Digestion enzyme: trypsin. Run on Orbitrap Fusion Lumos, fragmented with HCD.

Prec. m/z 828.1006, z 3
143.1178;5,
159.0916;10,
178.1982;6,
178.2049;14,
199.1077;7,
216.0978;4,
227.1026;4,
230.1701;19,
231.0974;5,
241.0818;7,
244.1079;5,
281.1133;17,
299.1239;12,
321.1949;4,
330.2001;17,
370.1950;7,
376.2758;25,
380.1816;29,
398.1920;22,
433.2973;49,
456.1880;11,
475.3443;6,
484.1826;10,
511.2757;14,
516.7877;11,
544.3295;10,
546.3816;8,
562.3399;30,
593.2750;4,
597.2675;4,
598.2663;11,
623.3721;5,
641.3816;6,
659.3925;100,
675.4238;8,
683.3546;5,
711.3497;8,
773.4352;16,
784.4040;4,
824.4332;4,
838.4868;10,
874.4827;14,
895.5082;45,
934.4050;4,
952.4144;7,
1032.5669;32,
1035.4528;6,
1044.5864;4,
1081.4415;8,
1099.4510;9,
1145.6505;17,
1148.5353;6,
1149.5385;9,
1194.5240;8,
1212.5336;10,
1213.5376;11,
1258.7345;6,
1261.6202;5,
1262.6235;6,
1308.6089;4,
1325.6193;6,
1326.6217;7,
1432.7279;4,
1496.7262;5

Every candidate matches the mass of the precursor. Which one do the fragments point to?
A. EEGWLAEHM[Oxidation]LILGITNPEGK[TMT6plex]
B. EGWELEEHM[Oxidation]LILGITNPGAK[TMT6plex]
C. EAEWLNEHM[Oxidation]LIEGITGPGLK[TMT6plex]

Pick A, EEGWLAEHM[Oxidation]LILGITNPEGK[TMT6plex].

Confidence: secure
Annotated peaks:
| m/z | ion |
|---|---|
| 159.0916 | imm. W |
| 199.1077 | internal PE-CO |
| 216.0978 | internal TN |
| 227.1026 | internal PE |
| 230.1701 | tag ion |
| 231.0974 | a2 |
| 241.0818 | b2-H2O |
| 244.1079 | internal GW |
| 321.1949 | y4-H2O++ |
| 330.2001 | y4++ |
| 376.2758 | y1 |
| 433.2973 | y2 |
| 484.1826 | b4-H2O |
| 544.3295 | y3-H2O |
| 562.3399 | y3 |
| 597.2675 | b5-H2O |
| 641.3816 | y4-H2O |
| 659.3925 | y4 |
| 773.4352 | y5 |
| 874.4827 | y6 |
| 934.4050 | b8-H2O |
| 952.4144 | b8 |
| 1035.4528 | b9-CH4SO |
| 1044.5864 | y8 |
| 1081.4415 | b9-H2O |
| 1099.4510 | b9 |
| 1148.5353 | b10-CH4SO |
| 1194.5240 | b10-H2O |
| 1212.5336 | b10 |
| 1213.5376 | b10 isotope |
| 1261.6202 | b11-CH4SO |
| 1262.6235 | b11-CH4SO isotope |
| 1325.6193 | b11 |
| 1326.6217 | b11 isotope |